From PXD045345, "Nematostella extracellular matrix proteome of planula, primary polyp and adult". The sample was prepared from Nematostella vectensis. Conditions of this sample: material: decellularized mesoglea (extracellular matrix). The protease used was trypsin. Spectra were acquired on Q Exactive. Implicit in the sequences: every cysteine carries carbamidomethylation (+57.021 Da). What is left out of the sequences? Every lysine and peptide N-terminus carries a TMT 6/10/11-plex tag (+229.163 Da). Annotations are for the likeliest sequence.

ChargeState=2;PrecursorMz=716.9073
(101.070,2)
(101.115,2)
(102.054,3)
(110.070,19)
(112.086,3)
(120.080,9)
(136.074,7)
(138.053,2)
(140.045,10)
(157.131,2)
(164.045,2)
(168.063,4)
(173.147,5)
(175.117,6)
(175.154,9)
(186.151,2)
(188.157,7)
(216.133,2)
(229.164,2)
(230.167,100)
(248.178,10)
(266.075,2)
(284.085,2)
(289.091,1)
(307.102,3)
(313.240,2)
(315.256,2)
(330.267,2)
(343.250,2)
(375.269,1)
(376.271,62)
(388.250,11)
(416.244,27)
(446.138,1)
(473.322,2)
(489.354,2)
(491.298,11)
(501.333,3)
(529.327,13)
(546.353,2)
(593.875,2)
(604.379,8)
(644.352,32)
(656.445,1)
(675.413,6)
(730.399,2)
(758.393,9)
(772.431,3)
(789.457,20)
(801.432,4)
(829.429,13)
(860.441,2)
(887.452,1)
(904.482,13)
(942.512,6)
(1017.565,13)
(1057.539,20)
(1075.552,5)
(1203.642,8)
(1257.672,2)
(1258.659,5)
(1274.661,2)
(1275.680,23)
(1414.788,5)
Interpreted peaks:
376.271 y1
491.298 y2
604.379 y3
675.413 y4
789.457 y5
904.482 y6
1017.565 y7
416.244 b1
529.327 b2
644.352 b3
758.393 b4
829.429 b5
942.512 b6
1057.539 b7
772.431 y5-NH3
887.452 y6-NH3
388.250 a1
501.333 a2
730.399 a4
801.432 a5
230.167 tag ion
Call: WLDNALDK (99%)
Modifications: only the fixed ones
Intensity explained: 67%
Bond coverage: 7 of 7
Protein match: Uncharacterized protein (NEMVEDRAFT_v1g176670, A7T639)
Residues: 45-52
Organism: Nematostella vectensis
Precursor neutral mass: 1431.800 Da
Termini: one end was not made by the enzyme